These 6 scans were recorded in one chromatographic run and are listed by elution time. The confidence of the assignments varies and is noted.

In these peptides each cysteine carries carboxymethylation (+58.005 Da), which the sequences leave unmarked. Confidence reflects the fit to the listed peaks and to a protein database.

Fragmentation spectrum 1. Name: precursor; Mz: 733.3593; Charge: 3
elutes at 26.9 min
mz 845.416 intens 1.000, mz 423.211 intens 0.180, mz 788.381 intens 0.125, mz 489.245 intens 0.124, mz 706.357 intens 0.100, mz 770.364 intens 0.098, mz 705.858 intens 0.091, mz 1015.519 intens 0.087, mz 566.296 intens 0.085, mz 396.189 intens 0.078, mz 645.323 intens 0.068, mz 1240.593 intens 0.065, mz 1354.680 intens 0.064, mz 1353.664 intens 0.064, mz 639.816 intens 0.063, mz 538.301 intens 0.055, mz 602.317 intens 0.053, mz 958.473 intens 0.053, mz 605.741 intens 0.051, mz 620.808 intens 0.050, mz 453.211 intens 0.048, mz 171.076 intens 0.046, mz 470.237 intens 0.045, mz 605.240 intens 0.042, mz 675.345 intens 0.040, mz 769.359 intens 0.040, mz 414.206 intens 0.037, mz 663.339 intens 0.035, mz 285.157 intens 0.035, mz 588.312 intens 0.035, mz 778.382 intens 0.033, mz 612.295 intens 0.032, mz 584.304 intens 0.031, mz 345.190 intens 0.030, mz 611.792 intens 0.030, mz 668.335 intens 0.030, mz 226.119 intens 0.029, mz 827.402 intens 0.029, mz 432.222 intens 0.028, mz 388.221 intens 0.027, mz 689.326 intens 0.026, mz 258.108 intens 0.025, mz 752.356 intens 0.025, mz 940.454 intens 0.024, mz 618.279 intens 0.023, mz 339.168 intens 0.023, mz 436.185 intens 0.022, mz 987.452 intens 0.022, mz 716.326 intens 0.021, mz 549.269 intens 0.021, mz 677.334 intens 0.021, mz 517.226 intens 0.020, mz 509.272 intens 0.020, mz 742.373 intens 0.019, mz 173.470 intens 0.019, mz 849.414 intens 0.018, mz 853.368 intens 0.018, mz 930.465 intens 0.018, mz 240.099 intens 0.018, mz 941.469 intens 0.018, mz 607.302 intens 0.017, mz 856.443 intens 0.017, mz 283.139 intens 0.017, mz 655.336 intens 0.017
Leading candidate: none found
Neutral mass: 2197.056 Da

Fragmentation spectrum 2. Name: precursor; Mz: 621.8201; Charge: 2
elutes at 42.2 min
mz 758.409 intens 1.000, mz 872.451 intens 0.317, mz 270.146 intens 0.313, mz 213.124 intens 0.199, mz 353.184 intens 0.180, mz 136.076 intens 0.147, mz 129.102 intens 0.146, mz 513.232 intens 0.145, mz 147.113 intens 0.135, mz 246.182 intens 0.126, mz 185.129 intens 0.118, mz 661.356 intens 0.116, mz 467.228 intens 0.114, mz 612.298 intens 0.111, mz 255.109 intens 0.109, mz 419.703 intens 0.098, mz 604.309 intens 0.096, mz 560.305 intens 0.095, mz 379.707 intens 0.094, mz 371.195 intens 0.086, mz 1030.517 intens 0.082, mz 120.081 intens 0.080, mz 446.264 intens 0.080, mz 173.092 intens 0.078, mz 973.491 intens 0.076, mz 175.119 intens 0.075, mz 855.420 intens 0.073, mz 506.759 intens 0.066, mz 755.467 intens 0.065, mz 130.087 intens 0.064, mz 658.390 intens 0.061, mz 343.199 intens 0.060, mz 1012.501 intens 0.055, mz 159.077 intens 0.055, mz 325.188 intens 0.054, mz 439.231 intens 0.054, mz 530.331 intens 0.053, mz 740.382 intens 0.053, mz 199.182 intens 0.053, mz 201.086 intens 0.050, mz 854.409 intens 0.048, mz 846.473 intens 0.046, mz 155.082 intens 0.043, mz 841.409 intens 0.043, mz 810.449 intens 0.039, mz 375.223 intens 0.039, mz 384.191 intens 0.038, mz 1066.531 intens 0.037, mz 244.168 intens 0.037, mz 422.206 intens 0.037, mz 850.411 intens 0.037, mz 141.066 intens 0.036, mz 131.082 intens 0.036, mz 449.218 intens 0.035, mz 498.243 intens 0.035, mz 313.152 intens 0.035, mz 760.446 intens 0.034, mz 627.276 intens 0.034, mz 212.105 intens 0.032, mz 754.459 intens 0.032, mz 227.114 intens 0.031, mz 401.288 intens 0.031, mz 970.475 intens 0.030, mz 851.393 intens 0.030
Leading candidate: (+27.99)-ALGTNPTNAEVK
Confidence: 85%
Neutral mass: 1241.626 Da
Matched peaks: 147.113 y1, 246.182 y2, 375.223 y3, 446.264 y4, 560.305 y5, 661.356 y6, 758.409 y7, 379.707 y7++, 872.451 y8, 973.491 y9, 1030.517 y10, 213.124 b2, 270.146 b3, 371.195 b4, 129.102 y1-H2O, 130.087 y1-NH3, 855.420 y8-NH3, 1012.501 y10-H2O, 506.759 y10-H2O++, 353.184 b4-H2O, 467.228 b5-H2O, 850.411 b9-H2O, 851.393 b9-NH3, 185.129 a2, 343.199 a4, 131.082 int(GT-CO), 141.066 int(GT-H2O), 159.077 int(GT), 173.092 int(AE-CO), 201.086 int(AE), 212.105 int(NP), 313.152 int(TNP), 384.191 int(PTNA), 513.232 int(PTNAE), 612.298 int(PTNAEV)

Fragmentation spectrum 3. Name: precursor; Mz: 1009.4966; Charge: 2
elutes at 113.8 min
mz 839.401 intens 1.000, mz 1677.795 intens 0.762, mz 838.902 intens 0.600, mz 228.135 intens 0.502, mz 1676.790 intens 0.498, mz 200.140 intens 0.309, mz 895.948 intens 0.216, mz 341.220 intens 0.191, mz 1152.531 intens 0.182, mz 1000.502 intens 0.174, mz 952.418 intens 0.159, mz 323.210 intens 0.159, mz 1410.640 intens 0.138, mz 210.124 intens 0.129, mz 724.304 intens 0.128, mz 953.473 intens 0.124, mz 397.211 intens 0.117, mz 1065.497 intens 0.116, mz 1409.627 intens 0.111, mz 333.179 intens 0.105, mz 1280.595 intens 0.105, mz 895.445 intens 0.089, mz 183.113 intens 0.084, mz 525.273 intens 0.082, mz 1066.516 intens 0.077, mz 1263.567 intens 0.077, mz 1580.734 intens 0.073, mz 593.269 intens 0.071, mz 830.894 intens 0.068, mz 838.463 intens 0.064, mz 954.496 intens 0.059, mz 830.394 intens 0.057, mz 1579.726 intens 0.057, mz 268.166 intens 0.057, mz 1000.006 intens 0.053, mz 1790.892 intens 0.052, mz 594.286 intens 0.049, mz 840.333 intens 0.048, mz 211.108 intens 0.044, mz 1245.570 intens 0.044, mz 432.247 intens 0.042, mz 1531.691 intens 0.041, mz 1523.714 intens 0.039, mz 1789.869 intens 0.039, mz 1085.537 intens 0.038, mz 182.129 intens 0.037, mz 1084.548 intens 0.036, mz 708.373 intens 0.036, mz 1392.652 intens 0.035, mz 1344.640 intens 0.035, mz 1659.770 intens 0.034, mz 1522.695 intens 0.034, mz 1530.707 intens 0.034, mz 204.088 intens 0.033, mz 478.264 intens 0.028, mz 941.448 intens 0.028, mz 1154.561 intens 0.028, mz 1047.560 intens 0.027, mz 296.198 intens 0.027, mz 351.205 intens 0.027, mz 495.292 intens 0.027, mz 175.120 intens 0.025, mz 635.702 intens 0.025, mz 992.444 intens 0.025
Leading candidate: QVIPGLEQSLLDMCVGEK at M+1
Confidence: 70%
Other candidates: QVIPGLEQ(+0.98)SLLDMCVGEK (prob. 10%)
The 1 Da shift has two readings: isotope or deamidation.
Neutral mass: 2016.979 Da (M+1 peak)
Matched peaks under the best match: 333.179 y3, 432.247 y4, 593.269 y5, 724.304 y6, 952.418 y8, 1065.497 y9, 1152.531 y10, 1280.595 y11, 1409.627 y12, 1522.695 y13, 1579.726 y14, 1676.790 y15, 838.902 y15++, 1789.869 y16, 895.445 y16++, 228.135 b2, 341.220 b3, 495.292 b5, 1263.567 y11-NH3, 1659.770 y15-NH3, 830.394 y15-NH3++, 210.124 b2-H2O, 211.108 b2-NH3, 323.210 b3-H2O, 478.264 b5-NH3, 200.140 a2, 1000.006 precursor-H2O++, 1000.502 precursor-NH3++, 268.166 int(IPG), 397.211 int(PGLE), 525.273 int(PGLEQ), 830.894 y15-NH3++ iso1, 839.401 y15++ iso1, 895.948 y16++ iso1, 1410.640 y12 iso1, 1580.734 y14 iso1, 1677.795 y15 iso1

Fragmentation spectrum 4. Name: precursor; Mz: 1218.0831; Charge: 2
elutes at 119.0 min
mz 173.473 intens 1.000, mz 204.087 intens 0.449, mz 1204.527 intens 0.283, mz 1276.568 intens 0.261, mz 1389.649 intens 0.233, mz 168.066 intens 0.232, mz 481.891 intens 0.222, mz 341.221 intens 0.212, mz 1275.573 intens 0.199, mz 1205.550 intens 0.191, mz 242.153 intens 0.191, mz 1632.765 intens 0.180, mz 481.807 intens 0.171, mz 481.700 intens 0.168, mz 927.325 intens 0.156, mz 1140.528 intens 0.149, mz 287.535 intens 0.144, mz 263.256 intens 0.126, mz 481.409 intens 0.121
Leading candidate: GALVLGYEGWLAGYQM(+15.99)N(+0.98)FETAK
Confidence: 40%
Other candidates: GALVLGYEGWLAGYQ(+0.98)M(+15.99)NFETAK (prob. 15%)
The peaks do not settle the modification site.
Neutral mass: 2434.152 Da
Matched peaks under the best match: 1276.568 y11, 1389.649 y12, 1632.765 y14, 242.153 b3, 341.221 b4

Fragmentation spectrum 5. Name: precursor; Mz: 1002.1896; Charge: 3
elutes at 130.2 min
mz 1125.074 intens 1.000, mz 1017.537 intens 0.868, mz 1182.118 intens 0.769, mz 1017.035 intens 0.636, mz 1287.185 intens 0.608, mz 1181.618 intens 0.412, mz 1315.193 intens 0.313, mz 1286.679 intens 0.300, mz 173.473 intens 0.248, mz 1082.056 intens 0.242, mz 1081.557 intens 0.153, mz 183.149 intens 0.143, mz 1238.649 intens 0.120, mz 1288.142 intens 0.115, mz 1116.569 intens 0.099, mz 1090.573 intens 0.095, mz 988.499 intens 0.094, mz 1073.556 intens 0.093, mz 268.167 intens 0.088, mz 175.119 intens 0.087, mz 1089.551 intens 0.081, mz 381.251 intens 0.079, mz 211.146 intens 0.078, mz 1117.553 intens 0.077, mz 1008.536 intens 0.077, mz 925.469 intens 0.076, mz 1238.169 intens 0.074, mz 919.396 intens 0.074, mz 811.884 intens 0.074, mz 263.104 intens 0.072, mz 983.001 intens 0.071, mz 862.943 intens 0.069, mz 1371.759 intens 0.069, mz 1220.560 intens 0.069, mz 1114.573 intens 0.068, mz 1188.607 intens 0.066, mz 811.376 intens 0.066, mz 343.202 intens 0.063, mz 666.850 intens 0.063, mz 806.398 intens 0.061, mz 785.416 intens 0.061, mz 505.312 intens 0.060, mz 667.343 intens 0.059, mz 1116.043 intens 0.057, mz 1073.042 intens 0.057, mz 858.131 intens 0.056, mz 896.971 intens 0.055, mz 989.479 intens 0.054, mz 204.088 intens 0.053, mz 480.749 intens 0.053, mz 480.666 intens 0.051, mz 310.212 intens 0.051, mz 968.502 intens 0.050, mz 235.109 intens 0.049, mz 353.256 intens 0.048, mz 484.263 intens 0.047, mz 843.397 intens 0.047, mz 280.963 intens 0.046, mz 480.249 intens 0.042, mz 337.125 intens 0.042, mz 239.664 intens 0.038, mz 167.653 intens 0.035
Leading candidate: FDLGPLLSEPLVLYN(+0.98)QNLSNRPSFNR
Confidence: 40%
Other candidates: FDLGPLLSEPLVLYNQN(+0.98)LSNRPSFNR (prob. 30%); FDLGPLLSEPLVLYNQ(+0.98)NLSNRPSFNR (prob. 5%); FDLGPLLSEPLVLYNQNLSN(+0.98)RPSFNR (prob. 5%)
The peaks do not settle the modification site.
Neutral mass: 3003.547 Da
Matched peaks under the best match: 175.119 y1, 1090.573 y9, 666.850 y11++, 968.502 y16++, 1017.035 y17++, 1081.557 y18++, 1125.074 y19++, 1181.618 y20++, 1238.169 y21++, 1286.679 y22++, 1315.193 y23++, 263.104 b2, 480.249 y8-H2O++, 1073.556 y9-NH3, 1008.536 y17-NH3++, 1073.042 y18-NH3++, 1116.569 y19-NH3++, 235.109 a2, 183.149 int(PL-CO), 211.146 int(PL), 268.167 int(LGP), 310.212 int(PLV), 381.251 int(LGPL), 1017.537 y17++ iso1, 1082.056 y18++ iso1, 1182.118 y20++ iso1, 1287.185 y22++ iso1

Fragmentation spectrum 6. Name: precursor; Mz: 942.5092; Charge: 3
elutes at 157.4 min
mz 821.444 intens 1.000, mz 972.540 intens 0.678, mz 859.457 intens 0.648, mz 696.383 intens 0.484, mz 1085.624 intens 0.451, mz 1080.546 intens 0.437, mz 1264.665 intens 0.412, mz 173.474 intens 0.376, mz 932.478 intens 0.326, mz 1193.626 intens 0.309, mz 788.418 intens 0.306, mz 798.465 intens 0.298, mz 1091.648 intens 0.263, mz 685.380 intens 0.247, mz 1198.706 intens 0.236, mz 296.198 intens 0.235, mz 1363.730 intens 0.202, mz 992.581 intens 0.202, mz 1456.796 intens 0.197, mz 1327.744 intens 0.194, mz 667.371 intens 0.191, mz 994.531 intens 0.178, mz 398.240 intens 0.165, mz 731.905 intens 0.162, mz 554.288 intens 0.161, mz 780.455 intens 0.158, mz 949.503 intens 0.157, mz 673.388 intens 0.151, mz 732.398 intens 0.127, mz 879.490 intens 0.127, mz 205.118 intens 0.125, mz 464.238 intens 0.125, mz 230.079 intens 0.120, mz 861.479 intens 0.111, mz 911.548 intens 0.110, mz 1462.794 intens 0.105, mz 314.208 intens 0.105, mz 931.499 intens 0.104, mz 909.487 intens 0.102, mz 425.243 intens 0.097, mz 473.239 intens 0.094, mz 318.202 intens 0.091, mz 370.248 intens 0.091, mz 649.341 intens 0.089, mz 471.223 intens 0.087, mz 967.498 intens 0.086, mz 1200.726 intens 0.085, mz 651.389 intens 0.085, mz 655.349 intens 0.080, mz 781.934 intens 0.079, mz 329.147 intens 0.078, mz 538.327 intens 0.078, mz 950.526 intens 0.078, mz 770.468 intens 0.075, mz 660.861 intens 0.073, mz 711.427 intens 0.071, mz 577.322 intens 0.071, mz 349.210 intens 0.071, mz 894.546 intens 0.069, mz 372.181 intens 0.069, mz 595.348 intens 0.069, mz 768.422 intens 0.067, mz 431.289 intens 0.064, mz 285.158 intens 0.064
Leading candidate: ALGGVGPVDLLVN(+0.98)NAAVALMQPFLDTTK
Confidence: 50%
Other candidates: ALGGVGPVDLLVNN(+0.98)AAVALMQPFLDTTK (prob. 45%)
The peaks do not settle the modification site.
Neutral mass: 2824.506 Da
Matched peaks under the best match: 349.210 y3, 464.238 y4, 577.322 y5, 821.444 y7, 949.503 y8, 1080.546 y9, 1193.626 y10, 1264.665 y11, 1363.730 y12, 398.240 b5, 651.389 b8, 879.490 b10, 992.581 b11, 1091.648 b12, 1462.794 b16, 931.499 y8-H2O, 932.478 y8-NH3, 861.479 b10-H2O, 370.248 a5, 329.147 int(VN(+0.98)N), 425.243 int(PVDL), 473.239 int(PFLD), 538.327 int(PVDLL)

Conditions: Sample from Sus scrofa. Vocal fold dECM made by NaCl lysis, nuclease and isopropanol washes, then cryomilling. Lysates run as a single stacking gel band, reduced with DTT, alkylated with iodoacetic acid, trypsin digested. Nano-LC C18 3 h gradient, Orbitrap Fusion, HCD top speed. The protein sample was treated with trypsin for digestion. For these measurements the instrument was Orbitrap Fusion.